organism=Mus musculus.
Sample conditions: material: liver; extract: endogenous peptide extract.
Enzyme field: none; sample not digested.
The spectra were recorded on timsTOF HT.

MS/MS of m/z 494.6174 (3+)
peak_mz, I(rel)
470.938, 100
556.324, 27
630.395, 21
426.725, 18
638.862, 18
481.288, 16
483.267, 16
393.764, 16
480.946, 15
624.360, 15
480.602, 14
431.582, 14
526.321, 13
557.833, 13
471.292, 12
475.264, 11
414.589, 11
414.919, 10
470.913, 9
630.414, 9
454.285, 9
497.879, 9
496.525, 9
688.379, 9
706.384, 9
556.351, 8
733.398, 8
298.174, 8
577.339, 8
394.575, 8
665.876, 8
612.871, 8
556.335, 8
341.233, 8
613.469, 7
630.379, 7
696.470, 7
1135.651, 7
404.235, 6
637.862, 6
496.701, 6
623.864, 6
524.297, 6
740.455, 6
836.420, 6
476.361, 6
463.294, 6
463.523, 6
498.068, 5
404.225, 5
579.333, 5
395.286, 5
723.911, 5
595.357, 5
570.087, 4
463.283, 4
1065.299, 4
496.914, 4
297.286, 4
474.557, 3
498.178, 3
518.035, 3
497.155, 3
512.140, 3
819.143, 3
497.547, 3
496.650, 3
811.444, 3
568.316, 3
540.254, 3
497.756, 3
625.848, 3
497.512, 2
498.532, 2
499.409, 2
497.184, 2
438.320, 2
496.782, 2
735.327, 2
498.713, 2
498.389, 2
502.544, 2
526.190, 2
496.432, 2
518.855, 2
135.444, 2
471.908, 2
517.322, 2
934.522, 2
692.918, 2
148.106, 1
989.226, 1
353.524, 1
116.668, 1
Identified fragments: y4 at 404.225, y6 at 630.395, y10 3+ at 414.589, b4 at 540.254, b6 2+ at 426.725, b7 2+ at 483.267, b9 at 1135.651, b9 2+ at 568.316, y8-NH3 2+ at 463.283, y9-NH3 2+ at 556.324, y10-NH3 2+ at 612.871, b10-NH3 2+ at 637.862, b11-NH3 2+ at 688.379
Possible sequences: {"(-17.03)-QELWRRLLGRTA": 0.75, "none of these": 0.25}